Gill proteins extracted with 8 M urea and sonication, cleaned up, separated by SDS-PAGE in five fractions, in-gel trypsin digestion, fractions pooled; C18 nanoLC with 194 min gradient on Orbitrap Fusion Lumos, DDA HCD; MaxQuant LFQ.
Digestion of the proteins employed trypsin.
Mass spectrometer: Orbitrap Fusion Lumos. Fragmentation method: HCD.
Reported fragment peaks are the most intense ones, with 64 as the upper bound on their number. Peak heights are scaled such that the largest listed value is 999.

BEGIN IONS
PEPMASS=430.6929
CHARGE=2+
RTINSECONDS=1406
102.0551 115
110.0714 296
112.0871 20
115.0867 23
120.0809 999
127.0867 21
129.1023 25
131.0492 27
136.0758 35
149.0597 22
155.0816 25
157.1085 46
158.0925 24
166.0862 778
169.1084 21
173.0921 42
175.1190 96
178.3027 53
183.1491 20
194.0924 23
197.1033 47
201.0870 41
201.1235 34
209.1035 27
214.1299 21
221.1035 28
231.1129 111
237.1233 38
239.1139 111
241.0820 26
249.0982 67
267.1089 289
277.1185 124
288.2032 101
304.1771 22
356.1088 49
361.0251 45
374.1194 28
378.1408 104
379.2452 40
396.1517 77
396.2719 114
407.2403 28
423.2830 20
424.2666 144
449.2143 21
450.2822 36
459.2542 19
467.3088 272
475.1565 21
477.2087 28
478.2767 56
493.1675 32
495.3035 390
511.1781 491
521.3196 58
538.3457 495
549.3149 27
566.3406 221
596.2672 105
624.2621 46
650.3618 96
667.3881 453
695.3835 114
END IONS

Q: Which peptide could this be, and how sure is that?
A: HEEDIAF [0.95]

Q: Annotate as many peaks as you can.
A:
166.0862 → y1
237.1233 → y2
267.1089 → b2
396.1517 → b3
511.1781 → b4
624.2621 → b5
249.0982 → b2-H2O
378.1408 → b3-H2O
493.1675 → b4-H2O
239.1139 → a2
596.2672 → a5
356.1088 → EED-H2O internal
374.1194 → EED internal
102.0551 → imm E
110.0714 → imm H
120.0809 → imm F

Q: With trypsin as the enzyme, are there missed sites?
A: Count: 0.

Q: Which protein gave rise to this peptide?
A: Clotting protein (A0A3G1VUM8), residues 860 to 866.

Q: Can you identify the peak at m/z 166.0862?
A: The ion observed at m/z 166.0862 is y1. It represents the last residue (F), charge 1+.

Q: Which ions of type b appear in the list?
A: b2, b3, b4 and b5.